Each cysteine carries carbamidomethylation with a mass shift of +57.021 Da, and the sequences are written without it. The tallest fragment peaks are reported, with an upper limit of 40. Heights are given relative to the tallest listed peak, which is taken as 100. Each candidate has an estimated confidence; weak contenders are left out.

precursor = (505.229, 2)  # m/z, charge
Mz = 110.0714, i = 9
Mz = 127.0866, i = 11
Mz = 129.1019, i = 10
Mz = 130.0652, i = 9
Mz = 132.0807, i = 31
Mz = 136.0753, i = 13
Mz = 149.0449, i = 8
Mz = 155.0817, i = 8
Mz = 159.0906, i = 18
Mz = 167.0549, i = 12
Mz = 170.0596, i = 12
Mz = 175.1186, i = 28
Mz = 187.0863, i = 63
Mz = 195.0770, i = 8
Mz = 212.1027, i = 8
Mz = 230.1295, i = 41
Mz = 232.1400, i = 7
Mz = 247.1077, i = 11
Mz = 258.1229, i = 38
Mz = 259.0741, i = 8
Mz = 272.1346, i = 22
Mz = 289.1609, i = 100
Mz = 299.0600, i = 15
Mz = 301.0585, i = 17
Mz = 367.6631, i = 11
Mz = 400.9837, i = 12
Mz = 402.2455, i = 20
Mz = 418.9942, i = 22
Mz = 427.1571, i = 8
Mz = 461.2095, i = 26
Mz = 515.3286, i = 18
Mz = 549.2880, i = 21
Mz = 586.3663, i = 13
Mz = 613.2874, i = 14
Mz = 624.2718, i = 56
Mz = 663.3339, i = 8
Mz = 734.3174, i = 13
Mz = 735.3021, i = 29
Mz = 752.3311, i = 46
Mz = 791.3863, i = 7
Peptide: AWQYGDNR
Posterior probability: 0.99
Could also be: none close
Modifications: none; Molecular formula: C44H60N14O14; Cleavages seen: 5 of 7; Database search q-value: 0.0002; Precursor neutral mass: 1008.443 Da; Residues whose order the peaks leave open: A1-W2, G5-D6
Peak assignments:
Mz = 110.0714, i = 9, annotation = n/a
Mz = 127.0866, i = 11, annotation = n/a
Mz = 129.1019, i = 10, annotation = n/a
Mz = 130.0652, i = 9, annotation = n/a
Mz = 132.0807, i = 31, annotation = n/a
Mz = 136.0753, i = 13, annotation = imm Y
Mz = 149.0449, i = 8, annotation = n/a
Mz = 155.0817, i = 8, annotation = n/a
Mz = 159.0906, i = 18, annotation = imm W
Mz = 167.0549, i = 12, annotation = n/a
Mz = 170.0596, i = 12, annotation = n/a
Mz = 175.1186, i = 28, annotation = y1
Mz = 187.0863, i = 63, annotation = n/a
Mz = 195.0770, i = 8, annotation = n/a
Mz = 212.1027, i = 8, annotation = n/a
Mz = 230.1295, i = 41, annotation = a2
Mz = 232.1400, i = 7, annotation = n/a
Mz = 247.1077, i = 11, annotation = n/a
Mz = 258.1229, i = 38, annotation = b2
Mz = 259.0741, i = 8, annotation = n/a
Mz = 272.1346, i = 22, annotation = y2-NH3
Mz = 289.1609, i = 100, annotation = y2
Mz = 299.0600, i = 15, annotation = n/a
Mz = 301.0585, i = 17, annotation = n/a
Mz = 367.6631, i = 11, annotation = y6-H2O(2+)
Mz = 400.9837, i = 12, annotation = n/a
Mz = 402.2455, i = 20, annotation = n/a
Mz = 418.9942, i = 22, annotation = n/a
Mz = 427.1571, i = 8, annotation = n/a
Mz = 461.2095, i = 26, annotation = y4
Mz = 515.3286, i = 18, annotation = n/a
Mz = 549.2880, i = 21, annotation = n/a
Mz = 586.3663, i = 13, annotation = n/a
Mz = 613.2874, i = 14, annotation = n/a
Mz = 624.2718, i = 56, annotation = y5
Mz = 663.3339, i = 8, annotation = n/a
Mz = 734.3174, i = 13, annotation = y6-H2O
Mz = 735.3021, i = 29, annotation = y6-NH3
Mz = 752.3311, i = 46, annotation = y6
Mz = 791.3863, i = 7, annotation = n/a

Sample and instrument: Proteolysis was carried out with trypsin. The measurements used Q Exactive as the mass spectrometer and HCD for fragmentation.